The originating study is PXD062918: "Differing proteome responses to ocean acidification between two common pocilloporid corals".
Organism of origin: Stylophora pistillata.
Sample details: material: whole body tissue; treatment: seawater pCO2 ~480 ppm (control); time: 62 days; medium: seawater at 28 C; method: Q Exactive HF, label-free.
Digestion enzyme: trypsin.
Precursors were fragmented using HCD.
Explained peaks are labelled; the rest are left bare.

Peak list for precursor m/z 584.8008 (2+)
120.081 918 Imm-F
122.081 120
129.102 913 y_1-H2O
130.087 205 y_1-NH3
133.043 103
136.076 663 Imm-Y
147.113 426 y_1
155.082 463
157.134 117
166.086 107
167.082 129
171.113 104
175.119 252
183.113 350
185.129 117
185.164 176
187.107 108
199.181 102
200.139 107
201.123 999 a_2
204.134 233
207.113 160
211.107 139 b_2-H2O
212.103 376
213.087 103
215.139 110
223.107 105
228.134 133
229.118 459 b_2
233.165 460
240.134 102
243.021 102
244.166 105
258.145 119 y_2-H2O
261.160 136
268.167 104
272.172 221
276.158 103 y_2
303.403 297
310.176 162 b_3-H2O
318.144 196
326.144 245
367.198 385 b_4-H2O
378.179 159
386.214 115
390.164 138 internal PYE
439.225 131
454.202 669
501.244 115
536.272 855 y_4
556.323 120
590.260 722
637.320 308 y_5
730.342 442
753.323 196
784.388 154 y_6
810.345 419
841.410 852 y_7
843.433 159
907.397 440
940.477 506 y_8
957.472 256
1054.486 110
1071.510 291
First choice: EVVGFTPYEK [99%]
Modified residues: none | Chemical formula: C55H81N11O17 | Backbone bonds with an ion: 7 of 9 | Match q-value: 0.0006 | Observed mass: 1167.587 Da